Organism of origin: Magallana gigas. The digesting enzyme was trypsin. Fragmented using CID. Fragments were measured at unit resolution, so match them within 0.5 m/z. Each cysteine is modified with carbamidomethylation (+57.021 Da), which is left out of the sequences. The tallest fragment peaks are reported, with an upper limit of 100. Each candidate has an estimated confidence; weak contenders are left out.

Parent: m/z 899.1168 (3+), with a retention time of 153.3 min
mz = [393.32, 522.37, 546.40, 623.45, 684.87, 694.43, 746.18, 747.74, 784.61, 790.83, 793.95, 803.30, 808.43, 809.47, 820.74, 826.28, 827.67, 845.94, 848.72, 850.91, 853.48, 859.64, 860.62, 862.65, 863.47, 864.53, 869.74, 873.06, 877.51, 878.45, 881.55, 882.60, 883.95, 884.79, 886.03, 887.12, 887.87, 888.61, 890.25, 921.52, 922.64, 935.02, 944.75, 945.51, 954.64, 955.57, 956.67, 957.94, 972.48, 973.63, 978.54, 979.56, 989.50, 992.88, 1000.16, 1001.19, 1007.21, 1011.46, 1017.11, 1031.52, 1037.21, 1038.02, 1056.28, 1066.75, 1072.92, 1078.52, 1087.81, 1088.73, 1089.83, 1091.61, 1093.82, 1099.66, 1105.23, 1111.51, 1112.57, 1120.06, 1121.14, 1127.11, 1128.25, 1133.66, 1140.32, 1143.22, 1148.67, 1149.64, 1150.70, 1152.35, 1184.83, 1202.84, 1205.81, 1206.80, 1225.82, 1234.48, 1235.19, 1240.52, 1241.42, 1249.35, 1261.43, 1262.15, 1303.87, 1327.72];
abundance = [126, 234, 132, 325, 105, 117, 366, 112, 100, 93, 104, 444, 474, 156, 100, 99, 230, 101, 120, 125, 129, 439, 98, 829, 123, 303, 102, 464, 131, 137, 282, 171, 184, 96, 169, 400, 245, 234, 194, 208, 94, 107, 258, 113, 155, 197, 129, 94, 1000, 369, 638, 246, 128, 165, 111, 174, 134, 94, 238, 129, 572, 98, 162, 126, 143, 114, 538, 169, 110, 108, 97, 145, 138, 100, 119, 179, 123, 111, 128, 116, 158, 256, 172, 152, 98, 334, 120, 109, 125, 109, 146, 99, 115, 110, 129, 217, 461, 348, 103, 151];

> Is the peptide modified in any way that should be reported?
Negative.

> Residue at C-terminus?
Residue: arginine (R).

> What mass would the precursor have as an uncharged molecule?
A neutral mass of 2694.329 Da follows from (m/z − 1.00728) × 3.

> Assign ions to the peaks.
393.32 → y3 +FAR
522.37 → y4 +E
623.45 → y5 +T
694.43 → y6 +A
808.43 → y7 +N
921.52 → y8 +L
978.54 → y9 +G
1091.61 → y10 +L
1148.67 → y11 +G
684.87 → y13 2+ +YG
862.65 → y16 2+ +PEE
1234.48 → y23 2+
972.48 → b9
1327.72 → b12 +PEE
746.18 → b13 2+ +Y
803.30 → b15 2+ +GG
944.75 → b18 2+ +LGL
1037.21 → b20 2+ +NA
1087.81 → b21 2+ +T
1152.35 → b22 2+ +E
1261.43 → b24 2+ +FA
955.57 → b9-NH3
546.40 → b5 or y10 2+
859.64 → b16 2+ or b8
1205.81 → y22 2+ or y12
809.47 → y7 iso1
922.64 → y8 iso1
956.67 → b9-NH3 iso1
973.63 → b9 iso1
979.56 → y9 iso1
1149.64 → y11 iso1

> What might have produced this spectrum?
1. DLGLFGQQIPEEYGGLGLNATEFAR (confidence 99%)

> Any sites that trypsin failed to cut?
None.